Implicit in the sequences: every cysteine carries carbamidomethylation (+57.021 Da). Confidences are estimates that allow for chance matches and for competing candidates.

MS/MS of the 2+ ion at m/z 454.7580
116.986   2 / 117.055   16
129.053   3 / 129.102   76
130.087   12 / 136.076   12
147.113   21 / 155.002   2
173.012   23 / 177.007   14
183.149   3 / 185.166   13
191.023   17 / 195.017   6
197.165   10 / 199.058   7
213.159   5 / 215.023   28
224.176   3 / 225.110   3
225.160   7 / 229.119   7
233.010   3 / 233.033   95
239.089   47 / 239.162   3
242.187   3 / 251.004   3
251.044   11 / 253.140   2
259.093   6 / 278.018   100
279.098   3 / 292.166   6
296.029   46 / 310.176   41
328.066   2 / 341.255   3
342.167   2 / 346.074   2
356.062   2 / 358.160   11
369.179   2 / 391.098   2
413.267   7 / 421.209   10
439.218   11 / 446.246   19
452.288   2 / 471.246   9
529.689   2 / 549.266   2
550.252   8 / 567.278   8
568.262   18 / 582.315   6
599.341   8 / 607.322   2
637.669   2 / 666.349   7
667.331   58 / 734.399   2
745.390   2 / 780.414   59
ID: KLVEQ(deam)YK
Assignment confidence: 99%
Modifications: deamidation on Q5; Error: -0.0 ppm; Bonds covered: 6 of 6; Protein: 2-hydroxyacyl-CoA lyase 1 (HACL1, Q9UJ83); Residues: 235-241; Protein's organism: Homo sapiens; Order not fixed by the main ion series: none
Identified fragments:
116.986   2 unknown / 117.055   16 unknown
129.053   3 unknown / 129.102   76 y1-H2O
130.087   12 y1-NH3 / 136.076   12 imm. Y
147.113   21 y1 / 155.002   2 unknown
173.012   23 unknown / 177.007   14 unknown
183.149   3 unknown / 185.166   13 unknown
191.023   17 unknown / 195.017   6 unknown
197.165   10 unknown / 199.058   7 unknown
213.159   5 unknown / 215.023   28 unknown
224.176   3 b2-H2O / 225.110   3 unknown
225.160   7 b2-NH3 / 229.119   7 unknown
233.010   3 unknown / 233.033   95 unknown
239.089   47 unknown / 239.162   3 unknown
242.187   3 b2 / 251.004   3 unknown
251.044   11 unknown / 253.140   2 unknown
259.093   6 unknown / 278.018   100 unknown
279.098   3 unknown / 292.166   6 y2-H2O
296.029   46 unknown / 310.176   41 y2
328.066   2 unknown / 341.255   3 b3
342.167   2 unknown / 346.074   2 unknown
356.062   2 unknown / 358.160   11 internal VEQ(deam)
369.179   2 unknown / 391.098   2 unknown
413.267   7 unknown / 421.209   10 y3-H2O
439.218   11 y3 / 446.246   19 precursor-NH3++
452.288   2 b4-H2O / 471.246   9 internal LVEQ(deam)
529.689   2 unknown / 549.266   2 unknown
550.252   8 y4-H2O / 567.278   8 unknown
568.262   18 y4 / 582.315   6 b5-NH3
599.341   8 b5 / 607.322   2 unknown
637.669   2 unknown / 666.349   7 unknown
667.331   58 y5 / 734.399   2 unknown
745.390   2 unknown / 780.414   59 y6

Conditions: The sample was prepared from Homo sapiens. The peptides result from digestion with trypsin. MS/MS fragmentation: HCD.